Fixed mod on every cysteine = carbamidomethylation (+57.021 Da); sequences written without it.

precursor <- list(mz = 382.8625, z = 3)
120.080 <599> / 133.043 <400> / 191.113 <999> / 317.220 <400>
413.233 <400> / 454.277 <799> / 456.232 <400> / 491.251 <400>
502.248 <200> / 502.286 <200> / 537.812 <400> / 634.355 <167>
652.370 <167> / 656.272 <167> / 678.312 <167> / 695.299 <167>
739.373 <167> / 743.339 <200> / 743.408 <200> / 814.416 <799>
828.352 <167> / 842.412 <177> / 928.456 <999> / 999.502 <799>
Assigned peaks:
| m/z | ion |
|---|---|
| 120.080 | Imm-F |
| 133.043 | Imm-C(cam) |
| 317.220 | y3+ |
| 454.277 | y4+ |
| 456.232 | y8-NH3++ |
| 491.251 | y9-H2O++ |
| 814.416 | y7+ |
| 928.456 | y8+ |
| 999.502 | y9+ |
Match: FANSCLHGLK
Confidence: 98%
Modifications: only the fixed ones
Formula: C50H79N15O14S
Monoisotopic mass: 1145.5652 Da
Error: +0.4 ppm
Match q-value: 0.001
From protein: Malate dehydrogenase (LOC101496231, A0A1S2YHI3)
Location: 279-288
Protein's organism: Cicer arietinum

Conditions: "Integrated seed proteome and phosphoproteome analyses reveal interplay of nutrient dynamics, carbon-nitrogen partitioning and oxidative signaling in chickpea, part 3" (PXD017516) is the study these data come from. The sample derives from Cicer arietinum. The proteins were cleaved with trypsin. Note that the instrument was TripleTOF 6600.